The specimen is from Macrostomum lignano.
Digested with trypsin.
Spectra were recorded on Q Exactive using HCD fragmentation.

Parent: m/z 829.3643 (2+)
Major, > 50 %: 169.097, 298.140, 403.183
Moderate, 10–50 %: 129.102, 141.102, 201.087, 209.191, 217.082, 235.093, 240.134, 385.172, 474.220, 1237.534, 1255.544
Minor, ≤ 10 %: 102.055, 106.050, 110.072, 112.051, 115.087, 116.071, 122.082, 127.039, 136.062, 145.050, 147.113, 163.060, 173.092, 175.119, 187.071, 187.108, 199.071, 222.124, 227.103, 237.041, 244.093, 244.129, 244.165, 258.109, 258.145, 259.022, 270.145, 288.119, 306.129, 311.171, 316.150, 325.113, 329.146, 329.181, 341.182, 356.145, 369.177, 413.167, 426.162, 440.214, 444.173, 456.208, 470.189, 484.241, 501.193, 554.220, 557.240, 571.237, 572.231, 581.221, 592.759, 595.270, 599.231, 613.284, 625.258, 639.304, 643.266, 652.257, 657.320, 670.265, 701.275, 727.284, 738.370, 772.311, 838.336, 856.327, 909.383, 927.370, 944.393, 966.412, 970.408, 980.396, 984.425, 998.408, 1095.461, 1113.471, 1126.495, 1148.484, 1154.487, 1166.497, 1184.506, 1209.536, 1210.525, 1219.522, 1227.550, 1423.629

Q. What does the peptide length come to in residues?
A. A total of 17 residues.

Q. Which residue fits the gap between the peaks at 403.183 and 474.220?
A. For a gap of 71.037, the match is alanine (A), with residue mass 71.037.

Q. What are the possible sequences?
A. EKPEEGGEAGEAAPAES
Certainty: almost certain, 99%

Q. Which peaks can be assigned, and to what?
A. a1+ (102.06), y1+ (106.05), internal AP-CO (141.10), internal AP (169.10), internal EA-CO (173.09), internal EG (187.07), internal EA (201.09), y2-H2O+ (217.08), internal PE (227.10), y2+ (235.09), b2-H2O+ (240.13), internal EGG (244.09), internal GEA (258.11), b2+ (258.15), y3-H2O+ (288.12), internal PAE (298.14), y3+ (306.13), internal AAPA (311.17), internal AGEA (329.15), internal PEE (356.15), internal EAAP (369.18), y4-H2O+ (385.17), y4+ (403.18), internal PEEG (413.17), y5-H2O+ (456.21), internal PEEGG (470.19), y5+ (474.22), b4+ (484.24), b11++ (557.24), b12++ (592.76), b5-H2O+ (595.27), internal PEEGGE (599.23), b5+ (613.28), b10-H2O+ (966.41), y11-H2O+ (970.41), b10+ (984.43), b11-H2O+ (1095.46), b11+ (1113.47), b12-H2O+ (1166.50), b12+ (1184.51), a13+ (1227.55), b13-H2O+ (1237.53), b13+ (1255.54), b15+ (1423.63)

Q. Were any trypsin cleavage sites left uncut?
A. No.

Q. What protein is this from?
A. Troponin I (A0A1I8G0Y2), residues 396 to 412 (shared; other genes: 4).